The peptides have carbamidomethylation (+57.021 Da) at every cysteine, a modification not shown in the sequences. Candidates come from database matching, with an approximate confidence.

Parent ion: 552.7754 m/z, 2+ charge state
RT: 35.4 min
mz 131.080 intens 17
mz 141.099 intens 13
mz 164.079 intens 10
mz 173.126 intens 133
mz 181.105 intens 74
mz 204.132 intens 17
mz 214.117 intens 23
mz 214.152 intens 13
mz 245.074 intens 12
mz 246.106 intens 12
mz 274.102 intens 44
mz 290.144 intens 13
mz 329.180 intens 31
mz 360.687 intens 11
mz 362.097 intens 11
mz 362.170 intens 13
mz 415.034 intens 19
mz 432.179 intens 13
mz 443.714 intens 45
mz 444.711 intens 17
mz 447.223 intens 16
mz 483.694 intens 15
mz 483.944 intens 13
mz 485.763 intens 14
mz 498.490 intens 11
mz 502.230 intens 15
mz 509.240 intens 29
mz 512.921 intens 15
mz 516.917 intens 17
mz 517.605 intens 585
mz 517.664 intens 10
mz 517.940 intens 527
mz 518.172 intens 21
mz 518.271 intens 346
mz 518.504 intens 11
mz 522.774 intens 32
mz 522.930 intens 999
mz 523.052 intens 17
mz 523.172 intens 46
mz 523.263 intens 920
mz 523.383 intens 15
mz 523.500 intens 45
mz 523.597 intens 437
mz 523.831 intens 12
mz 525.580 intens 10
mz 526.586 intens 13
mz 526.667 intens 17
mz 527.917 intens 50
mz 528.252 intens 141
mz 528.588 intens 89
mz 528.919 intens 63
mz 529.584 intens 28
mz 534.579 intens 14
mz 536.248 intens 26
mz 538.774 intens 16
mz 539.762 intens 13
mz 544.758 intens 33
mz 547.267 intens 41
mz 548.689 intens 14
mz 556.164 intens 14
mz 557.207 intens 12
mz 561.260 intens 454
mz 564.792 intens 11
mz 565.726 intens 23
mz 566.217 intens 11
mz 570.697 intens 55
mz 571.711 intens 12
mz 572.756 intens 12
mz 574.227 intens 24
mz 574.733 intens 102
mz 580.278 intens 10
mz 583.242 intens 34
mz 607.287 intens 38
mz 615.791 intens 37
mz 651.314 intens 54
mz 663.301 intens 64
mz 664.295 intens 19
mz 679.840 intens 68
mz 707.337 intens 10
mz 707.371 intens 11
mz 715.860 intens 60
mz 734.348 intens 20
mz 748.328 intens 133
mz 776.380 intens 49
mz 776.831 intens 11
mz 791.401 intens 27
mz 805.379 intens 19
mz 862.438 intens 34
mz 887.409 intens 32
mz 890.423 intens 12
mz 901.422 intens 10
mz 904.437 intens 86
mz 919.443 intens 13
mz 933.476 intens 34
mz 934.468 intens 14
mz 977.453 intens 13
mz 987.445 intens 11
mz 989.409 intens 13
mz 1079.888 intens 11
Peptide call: TVQITDQDGK
Confidence in the match: very likely
Modifications: none; Theoretical neutral mass: 1103.5459 Da; Mass error: -8.7 ppm; Cleavages seen: 5 of 9; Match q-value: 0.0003; From protein: Heavy metal reductase (CSP5_1625, A0A1N5W4I8); Residues: 126-135; Measured neutral mass: 1103.536 Da; Stretches of unproven order: T1-V2, T5-D6, Q7-D8, G9-K10
Matched peaks: 173.126 a2, 204.132 y2, 329.180 b3, 443.714 y8-H2O²⁺, 447.223 y4, 663.301 y6, 776.380 y7, 887.409 y8-NH3, 901.422 b8, 904.437 y8

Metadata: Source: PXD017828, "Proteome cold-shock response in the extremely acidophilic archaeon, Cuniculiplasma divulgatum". The specimen is from Cuniculiplasma divulgatum. Proteolysis: trypsin.